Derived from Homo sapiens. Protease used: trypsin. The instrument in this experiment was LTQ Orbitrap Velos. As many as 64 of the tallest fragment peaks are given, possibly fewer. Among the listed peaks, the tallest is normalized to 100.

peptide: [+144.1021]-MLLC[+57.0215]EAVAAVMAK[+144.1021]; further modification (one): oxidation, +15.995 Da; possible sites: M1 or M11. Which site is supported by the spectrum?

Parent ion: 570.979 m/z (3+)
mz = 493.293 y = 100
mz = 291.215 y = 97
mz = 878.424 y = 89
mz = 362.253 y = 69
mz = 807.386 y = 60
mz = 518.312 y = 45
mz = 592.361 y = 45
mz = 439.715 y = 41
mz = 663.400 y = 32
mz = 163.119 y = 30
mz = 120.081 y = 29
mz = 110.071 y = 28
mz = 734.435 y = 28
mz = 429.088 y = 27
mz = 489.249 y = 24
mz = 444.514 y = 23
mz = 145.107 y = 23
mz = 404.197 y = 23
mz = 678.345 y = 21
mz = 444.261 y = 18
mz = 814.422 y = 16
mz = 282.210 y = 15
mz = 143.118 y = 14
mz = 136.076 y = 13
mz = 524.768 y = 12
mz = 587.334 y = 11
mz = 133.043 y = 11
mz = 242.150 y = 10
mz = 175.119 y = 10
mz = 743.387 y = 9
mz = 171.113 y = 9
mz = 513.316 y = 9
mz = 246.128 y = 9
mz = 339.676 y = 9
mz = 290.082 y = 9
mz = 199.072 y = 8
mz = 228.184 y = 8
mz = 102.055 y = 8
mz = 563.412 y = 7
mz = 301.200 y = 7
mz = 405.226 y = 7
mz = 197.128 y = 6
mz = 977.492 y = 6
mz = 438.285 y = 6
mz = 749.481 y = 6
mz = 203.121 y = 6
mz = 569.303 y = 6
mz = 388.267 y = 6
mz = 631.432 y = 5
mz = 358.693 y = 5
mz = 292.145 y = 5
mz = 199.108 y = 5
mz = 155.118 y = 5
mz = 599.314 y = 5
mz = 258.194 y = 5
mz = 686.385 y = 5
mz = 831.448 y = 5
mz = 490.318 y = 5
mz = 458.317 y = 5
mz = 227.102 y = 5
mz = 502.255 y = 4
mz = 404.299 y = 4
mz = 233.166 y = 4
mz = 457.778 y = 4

The ion evidence from y3 at 493.293, b5 at 807.386 and b6 at 878.424 matches a modified M1 and not a modification on M11. Assigned site M1: [+144.1021]-M[+15.9949]LLC[+57.0215]EAVAAVMAK[+144.1021].

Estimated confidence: secure
Fragment matches: 102.055 immonium E | 133.043 immonium C(cam) | 143.118 int AV-CO | 171.113 int AV | 242.150 int AVA | 290.082 int C[+57.0215]E | 291.215 y1 | 292.145 b1 | 362.253 y2 | 405.226 b2 | 444.261 y8-NH3++ | 490.318 a3 | 493.293 y3 | 518.312 b3 | 592.361 y4 | 663.400 y5 | 678.345 b4 | 734.435 y6 | 743.387 b5-CH4SO | 807.386 b5 | 814.422 b6-CH4SO | 878.424 b6 | 977.492 b7